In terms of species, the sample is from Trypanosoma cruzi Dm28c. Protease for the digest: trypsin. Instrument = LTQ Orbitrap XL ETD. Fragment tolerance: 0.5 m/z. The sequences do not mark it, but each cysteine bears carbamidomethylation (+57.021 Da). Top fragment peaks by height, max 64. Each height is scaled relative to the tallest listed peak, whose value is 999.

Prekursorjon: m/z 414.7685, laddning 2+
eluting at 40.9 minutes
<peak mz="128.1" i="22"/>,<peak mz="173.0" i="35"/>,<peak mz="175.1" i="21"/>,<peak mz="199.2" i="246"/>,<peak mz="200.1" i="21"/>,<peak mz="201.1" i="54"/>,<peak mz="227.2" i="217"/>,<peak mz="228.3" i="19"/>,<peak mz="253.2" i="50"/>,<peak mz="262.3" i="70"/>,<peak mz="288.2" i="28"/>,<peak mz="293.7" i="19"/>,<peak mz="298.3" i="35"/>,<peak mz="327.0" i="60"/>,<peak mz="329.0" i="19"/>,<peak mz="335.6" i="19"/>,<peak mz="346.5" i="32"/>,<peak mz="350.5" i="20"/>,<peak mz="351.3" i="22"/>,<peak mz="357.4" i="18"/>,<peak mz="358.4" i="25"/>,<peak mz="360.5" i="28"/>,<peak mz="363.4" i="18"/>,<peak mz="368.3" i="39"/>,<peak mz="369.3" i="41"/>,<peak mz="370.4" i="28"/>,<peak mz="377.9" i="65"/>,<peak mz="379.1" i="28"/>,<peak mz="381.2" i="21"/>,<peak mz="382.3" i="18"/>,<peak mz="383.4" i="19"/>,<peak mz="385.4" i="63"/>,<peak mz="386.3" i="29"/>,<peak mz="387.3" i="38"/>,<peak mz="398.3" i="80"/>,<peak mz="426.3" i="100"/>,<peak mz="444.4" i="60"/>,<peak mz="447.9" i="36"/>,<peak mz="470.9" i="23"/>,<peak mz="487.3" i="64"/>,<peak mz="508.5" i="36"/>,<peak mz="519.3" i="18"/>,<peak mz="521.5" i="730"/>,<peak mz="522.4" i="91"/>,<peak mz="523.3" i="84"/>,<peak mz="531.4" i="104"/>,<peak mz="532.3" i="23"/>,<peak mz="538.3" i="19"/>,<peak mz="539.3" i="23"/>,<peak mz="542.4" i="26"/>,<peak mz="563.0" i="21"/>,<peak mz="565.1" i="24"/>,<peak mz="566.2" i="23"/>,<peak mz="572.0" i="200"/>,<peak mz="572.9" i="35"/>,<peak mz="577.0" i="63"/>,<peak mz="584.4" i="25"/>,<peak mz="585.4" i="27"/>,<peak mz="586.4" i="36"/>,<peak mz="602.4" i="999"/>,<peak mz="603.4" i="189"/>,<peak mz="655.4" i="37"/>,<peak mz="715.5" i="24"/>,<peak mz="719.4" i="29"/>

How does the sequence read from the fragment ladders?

The precursor sits at m/z 414.7685 with charge 2+, so the neutral mass is 827.522 Da.

With water plus a proton (19.018) as the starting point, the y ladder from the C-terminus reads:
y1 175.1: +156.1 = R
y3 387.3: +212.2 = a gap, perhaps D + P, or L/I + V
y4 444.4: +57.1 = G
y5 531.4: +87.0 = S
y6 602.4: +71.0 = A
y7 715.5: +113.1 = L/I
Interval from the last y ion to the full peptide (MH+): 113.0 = L/I

b ions in order from the N-terminus, measured from a proton (1.007):
b2 227.2: +226.2 = a gap, perhaps E + P, or L/I + L/I
b3 298.3: +71.1 = A
b4 385.4: +87.1 = S

Partial sequence: LLASG{212.2}R. L stands for leucine or isoleucine, which have the same mass.

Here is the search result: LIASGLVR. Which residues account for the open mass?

LV weighs 212.152, for the gap of 212.2.
The whole peptide comes to 827.523 Da, against 827.522 measured.

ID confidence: confident
Annotation: {"175.1": "y1", "199.2": "a2", "227.2": "b2", "298.3": "b3", "369.3": "y3-H2O", "385.4": "b4", "387.3": "y3", "426.3": "y4-H2O", "444.4": "y4", "531.4": "y5", "532.3": "y5 M+1", "584.4": "y6-H2O", "585.4": "y6-NH3", "602.4": "y6", "603.4": "y6 M+1", "715.5": "y7"}